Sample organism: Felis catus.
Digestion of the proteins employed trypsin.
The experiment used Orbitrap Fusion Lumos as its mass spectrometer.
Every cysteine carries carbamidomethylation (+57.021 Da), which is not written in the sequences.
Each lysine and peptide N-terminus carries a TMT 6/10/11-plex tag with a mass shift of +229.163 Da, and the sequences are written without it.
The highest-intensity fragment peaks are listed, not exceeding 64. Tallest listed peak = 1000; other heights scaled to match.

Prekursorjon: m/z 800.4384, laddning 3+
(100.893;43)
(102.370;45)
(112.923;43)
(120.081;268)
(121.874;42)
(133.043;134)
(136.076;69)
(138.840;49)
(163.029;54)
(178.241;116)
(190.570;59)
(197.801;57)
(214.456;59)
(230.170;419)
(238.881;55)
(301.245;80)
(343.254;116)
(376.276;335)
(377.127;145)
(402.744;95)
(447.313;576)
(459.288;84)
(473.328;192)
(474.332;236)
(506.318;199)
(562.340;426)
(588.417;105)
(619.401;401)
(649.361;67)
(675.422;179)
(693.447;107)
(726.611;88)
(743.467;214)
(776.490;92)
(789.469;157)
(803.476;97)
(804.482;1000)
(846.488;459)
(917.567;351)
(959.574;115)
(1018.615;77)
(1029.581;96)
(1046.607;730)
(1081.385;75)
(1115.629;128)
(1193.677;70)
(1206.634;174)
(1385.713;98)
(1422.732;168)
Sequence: IYLGQLECFSLGNLDAK (confidence 0.99)
Calculated monoisotopic mass: 2398.2972 Da
Mass error: -1.6 ppm
Explained intensity: 73%
Cleavages seen: 14 of 16
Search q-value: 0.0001
Observed mass: 2398.293 Da
Order not shown by the fragments: G4-Q5, F9-S10
Peak annotations: 120.081 imm F, 133.043 imm C(cam), 136.076 imm Y, 230.170 cleaved tag, 343.254 b1, 376.276 y1, 447.313 y2, 506.318 b2, 562.340 y3, 619.401 b3, 675.422 y4, 776.490 a5, 789.469 y5, 804.482 b5, 846.488 y6, 917.567 b6, 959.574 y7, 1018.615 a7, 1029.581 b7-NH3, 1046.607 b7, 1193.677 y9, 1206.634 b8, 1422.732 b10-H2O